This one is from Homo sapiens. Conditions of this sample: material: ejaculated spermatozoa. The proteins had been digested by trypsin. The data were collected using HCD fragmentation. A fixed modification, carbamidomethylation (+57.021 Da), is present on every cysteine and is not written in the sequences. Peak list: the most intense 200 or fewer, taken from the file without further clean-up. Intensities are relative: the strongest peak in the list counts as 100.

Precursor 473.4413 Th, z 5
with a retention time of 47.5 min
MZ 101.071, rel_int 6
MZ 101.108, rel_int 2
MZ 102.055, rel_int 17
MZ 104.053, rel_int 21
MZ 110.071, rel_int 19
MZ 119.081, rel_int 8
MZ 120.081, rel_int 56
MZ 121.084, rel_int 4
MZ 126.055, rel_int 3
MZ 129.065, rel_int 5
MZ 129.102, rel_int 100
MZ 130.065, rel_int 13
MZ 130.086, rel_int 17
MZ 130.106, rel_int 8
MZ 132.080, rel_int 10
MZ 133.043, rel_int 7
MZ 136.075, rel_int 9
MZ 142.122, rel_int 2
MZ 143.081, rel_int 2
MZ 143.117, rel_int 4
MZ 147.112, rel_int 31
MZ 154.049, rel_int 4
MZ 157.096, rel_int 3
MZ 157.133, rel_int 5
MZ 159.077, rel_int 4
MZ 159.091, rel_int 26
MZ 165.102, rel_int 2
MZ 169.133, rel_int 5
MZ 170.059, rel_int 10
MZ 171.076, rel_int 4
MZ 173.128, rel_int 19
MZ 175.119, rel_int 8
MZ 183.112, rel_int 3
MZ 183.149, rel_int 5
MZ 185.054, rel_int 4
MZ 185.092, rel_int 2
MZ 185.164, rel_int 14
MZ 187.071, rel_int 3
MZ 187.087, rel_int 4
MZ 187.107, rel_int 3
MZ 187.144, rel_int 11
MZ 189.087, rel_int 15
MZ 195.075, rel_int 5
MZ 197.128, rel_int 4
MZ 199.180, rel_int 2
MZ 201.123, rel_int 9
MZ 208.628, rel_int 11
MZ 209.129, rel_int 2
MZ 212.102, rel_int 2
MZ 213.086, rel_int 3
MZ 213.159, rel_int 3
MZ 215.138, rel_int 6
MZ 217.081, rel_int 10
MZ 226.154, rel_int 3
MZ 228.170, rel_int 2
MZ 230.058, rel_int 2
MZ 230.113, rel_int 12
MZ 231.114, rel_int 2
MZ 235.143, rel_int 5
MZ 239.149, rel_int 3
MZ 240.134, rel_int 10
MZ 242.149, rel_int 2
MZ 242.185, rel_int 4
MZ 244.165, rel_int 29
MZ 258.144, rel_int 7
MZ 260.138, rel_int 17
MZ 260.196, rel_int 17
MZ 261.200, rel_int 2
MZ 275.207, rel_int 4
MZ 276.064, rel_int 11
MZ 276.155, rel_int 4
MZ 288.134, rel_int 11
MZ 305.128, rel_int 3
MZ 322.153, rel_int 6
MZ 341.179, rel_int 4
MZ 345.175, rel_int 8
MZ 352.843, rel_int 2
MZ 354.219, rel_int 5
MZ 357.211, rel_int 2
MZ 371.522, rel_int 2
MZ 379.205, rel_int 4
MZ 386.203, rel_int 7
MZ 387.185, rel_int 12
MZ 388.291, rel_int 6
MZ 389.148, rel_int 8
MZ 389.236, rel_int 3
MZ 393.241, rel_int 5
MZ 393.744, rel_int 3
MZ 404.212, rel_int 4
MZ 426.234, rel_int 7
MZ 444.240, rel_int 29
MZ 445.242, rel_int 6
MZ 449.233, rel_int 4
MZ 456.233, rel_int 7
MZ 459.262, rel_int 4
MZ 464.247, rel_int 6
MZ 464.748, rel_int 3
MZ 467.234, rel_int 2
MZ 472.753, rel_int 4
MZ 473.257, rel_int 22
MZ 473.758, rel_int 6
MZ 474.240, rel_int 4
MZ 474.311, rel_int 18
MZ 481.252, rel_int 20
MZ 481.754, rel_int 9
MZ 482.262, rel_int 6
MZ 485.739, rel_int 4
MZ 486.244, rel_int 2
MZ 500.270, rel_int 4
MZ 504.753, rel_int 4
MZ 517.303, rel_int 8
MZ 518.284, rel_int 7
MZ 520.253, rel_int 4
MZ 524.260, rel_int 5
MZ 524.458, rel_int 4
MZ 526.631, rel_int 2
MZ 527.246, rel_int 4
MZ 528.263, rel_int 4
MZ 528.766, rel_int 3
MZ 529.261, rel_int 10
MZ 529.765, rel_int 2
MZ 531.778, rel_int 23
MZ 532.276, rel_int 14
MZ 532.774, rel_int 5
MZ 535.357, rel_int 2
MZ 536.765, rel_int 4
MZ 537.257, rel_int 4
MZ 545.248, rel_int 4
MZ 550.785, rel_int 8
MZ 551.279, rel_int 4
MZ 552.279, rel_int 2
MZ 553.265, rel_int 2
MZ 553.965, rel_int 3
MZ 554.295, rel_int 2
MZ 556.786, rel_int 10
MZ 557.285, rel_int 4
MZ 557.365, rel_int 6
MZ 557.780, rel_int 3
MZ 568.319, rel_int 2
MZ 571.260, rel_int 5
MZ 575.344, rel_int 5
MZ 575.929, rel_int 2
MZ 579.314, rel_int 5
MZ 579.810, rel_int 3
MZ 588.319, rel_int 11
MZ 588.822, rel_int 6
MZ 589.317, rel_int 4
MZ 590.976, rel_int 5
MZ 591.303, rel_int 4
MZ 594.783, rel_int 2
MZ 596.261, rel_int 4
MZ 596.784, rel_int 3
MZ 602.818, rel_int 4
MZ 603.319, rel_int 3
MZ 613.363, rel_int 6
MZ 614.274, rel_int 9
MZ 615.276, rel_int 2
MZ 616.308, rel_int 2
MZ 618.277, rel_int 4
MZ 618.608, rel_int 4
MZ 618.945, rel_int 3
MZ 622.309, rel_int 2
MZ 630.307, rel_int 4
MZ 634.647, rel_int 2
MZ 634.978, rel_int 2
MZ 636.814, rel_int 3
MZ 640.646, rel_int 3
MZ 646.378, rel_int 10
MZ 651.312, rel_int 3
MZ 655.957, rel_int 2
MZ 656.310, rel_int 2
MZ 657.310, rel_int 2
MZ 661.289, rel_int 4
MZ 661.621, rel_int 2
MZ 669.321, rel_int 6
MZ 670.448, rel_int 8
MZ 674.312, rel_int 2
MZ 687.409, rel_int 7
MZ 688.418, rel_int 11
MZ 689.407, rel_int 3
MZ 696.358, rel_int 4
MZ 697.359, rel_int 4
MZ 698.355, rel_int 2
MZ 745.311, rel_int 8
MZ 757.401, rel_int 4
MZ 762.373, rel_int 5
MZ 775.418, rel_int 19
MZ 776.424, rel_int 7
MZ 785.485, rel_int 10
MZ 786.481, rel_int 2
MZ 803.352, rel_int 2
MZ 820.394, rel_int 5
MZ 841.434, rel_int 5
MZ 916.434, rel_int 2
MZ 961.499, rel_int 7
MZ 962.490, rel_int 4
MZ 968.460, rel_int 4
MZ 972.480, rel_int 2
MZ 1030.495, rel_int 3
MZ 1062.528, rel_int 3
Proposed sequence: SEKVPDKADSMLTWEKEELK, secure
Modifications: none; Chemical formula: C103H167N25O36S; Cleavages seen: 14 of 19; Residues whose order the peaks leave open: S1-E2, P5-D9
Identified fragments:
- Imm-K, 101.108
- Imm-E, 102.055
- Imm-M, 104.053
- y1-18, 129.102
- y1-17, 130.086
- y1-18 13C, 130.106
- y1, 147.112
- Imm-W, 159.091
- a2, 189.087
- b2, 217.081
- y2-18, 242.185
- y2, 260.196
- y2 13C, 261.200
- PDK internal, 341.179
- b3, 345.175
- EKV internal, 357.211
- y6-18^2, 379.205
- EKE internal, 387.185
- y3, 389.236
- b4-18, 426.234
- b4, 444.240
- b4 13C, 445.242
- y7^2, 481.252
- y7^2 13C, 481.754
- b9^2, 485.739
- b9^2 13C, 486.244
- y4-18, 500.270
- y4, 518.284
- b10-18^2, 520.253
- PDKAD internal, 527.246
- b10^2, 529.261
- b10^2 13C, 529.765
- y8^2, 531.778
- y8^2 13C, 532.276
- y8^2 13C2, 532.774
- y9-18^2, 579.314
- y9^2, 588.319
- y9^2 13C, 588.822
- b11^2, 594.783
- PDKADS internal, 614.274
- PDKADS internal 13C, 615.276
- y16^3, 640.646
- y5, 646.378
- b12^2, 651.312
- y6-18, 757.401
- y6, 775.418
- y6 13C, 776.424
- y7, 961.499
- y8, 1062.528